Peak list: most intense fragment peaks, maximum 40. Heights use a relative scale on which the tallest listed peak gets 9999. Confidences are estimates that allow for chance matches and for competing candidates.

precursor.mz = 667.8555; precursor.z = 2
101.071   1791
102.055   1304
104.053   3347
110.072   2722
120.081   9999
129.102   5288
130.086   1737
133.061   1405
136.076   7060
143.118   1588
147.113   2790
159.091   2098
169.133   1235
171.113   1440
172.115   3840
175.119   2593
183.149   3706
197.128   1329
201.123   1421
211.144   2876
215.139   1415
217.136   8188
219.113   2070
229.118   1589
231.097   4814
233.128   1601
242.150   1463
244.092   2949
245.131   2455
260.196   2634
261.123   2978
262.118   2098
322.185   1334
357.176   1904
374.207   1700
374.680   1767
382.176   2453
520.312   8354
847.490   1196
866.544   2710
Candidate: MLDQIVDPYLK (near certain, 99%)
Molecular formula: C61H99N13O18S | Matched intensity: 42% | Bond coverage: 5 of 10 | Measured neutral mass: 1333.696 Da | Order taken from the database: M1-L2, D3-Q4, I5-D7, P8-Y9
Marked peaks: 147.11 = y1+ | 260.20 = y2+ | 520.31 = y4+ | 847.49 = y7+ | 245.13 = b2+ | 129.10 = y1-H2O+ | 130.09 = y1-NH3+ | 217.14 = a2+ | 357.18 = internal LDQ | 374.21 = internal PYL | 101.07 = imm. Q | 104.05 = imm. M | 136.08 = imm. Y

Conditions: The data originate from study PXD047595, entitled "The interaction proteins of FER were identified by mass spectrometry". The sample material stems from Arabidopsis thaliana. Bead-bound IP proteins denatured in GdmCl, filter-aided (10 kDa) trypsin digestion, C18 StageTip desalting; nano-LC C18 90 min gradient on Q Exactive Plus, top-20 DDA HCD. Recorded for this sample: genotype: FER-GFP transgenic; treatment: FER-GFP pull-down. Digested with trypsin. Instrument: Q Exactive Plus, HCD.